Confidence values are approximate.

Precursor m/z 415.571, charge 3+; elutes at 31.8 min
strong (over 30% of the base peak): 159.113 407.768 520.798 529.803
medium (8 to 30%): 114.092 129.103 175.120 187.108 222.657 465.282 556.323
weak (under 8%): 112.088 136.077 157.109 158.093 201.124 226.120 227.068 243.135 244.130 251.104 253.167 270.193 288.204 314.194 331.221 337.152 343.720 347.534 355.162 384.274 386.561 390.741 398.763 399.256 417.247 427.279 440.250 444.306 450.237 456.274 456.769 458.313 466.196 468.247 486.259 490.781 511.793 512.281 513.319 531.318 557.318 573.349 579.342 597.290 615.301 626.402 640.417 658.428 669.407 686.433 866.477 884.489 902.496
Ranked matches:
  SVEDKLELRR	0.99
Modifications: none
Molecular formula: C52H93N17O18
Monoisotopic mass: 1243.6884 Da
Matched intensity: 79%
Cleavages seen: 9 of 9
From protein: THO complex subunit 7 (THOC7, Q6I9Y2)
Protein's organism: Homo sapiens
Fragment annotation:
112.09 → Imm-R-NH3
157.11 → y_1-H2O
158.09 → y_1-NH3
159.11 → a_2
175.12 → y_1
187.11 → b_2
222.66 → y_3(2+)
243.14 → int(LE)
244.13 → int(DK)
270.19 → int(LR)
314.19 → y_2-NH3
331.22 → y_2
343.72 → y_5(2+)
386.56 → y_9(3+)
398.76 → y_6-H2O(2+)
399.26 → y_6-NH3(2+)
407.77 → y_6(2+)
427.28 → y_3-NH3
444.31 → y_3
456.27 → y_7-H2O(2+)
456.77 → y_7-NH3(2+)
465.28 → y_7(2+)
486.26 → int(EDKL)
520.80 → y_8-H2O(2+)
529.80 → y_8(2+)
556.32 → y_4-NH3
573.35 → y_4
579.34 → y_9(2+)
669.41 → y_5-NH3
686.43 → y_5

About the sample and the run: The material is from Homo sapiens. Fragmentation type: HCD.